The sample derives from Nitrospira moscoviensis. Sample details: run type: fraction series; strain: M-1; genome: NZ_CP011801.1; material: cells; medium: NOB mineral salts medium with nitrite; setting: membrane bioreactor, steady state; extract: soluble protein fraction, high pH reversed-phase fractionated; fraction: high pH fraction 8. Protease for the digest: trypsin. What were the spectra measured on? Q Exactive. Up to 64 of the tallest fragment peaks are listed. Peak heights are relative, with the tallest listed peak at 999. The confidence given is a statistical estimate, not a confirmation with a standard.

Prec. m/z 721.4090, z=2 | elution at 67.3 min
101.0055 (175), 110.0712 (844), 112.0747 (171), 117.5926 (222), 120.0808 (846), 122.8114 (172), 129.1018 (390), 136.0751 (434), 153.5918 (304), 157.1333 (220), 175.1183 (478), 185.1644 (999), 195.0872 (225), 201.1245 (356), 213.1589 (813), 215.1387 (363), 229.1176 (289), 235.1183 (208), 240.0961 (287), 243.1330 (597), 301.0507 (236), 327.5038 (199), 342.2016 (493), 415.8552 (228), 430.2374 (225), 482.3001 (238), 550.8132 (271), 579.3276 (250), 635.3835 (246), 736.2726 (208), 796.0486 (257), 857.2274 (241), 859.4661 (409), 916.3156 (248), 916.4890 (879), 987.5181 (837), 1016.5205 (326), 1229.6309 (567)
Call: VLELAGHSLLFSR
Confidence: 99%
Mods: none
Formula: C66H108N18O18
Mass error: -3.8 ppm
Intensity explained: 58%
From protein: Rieske domain-containing protein (NITMOv2_1647, A0A088N9K0)
Position in protein: 211-223
Organism: Nitrospira moscoviensis
Observed mass: 1440.803 Da
Order not fixed by the main ion series: V1-L2, H7-S8, L9-S12
Peaks accounted for: 110.0712 immonium H; 120.0808 immonium F; 175.1183 y1; 185.1644 a2; 195.0872 internal GH; 213.1589 b2; 215.1387 internal LE-CO; 243.1330 internal LE; 342.2016 b3; 430.2374 y7++; 550.8132 y10++; 635.3835 y5; 859.4661 y7; 916.4890 y8; 987.5181 y9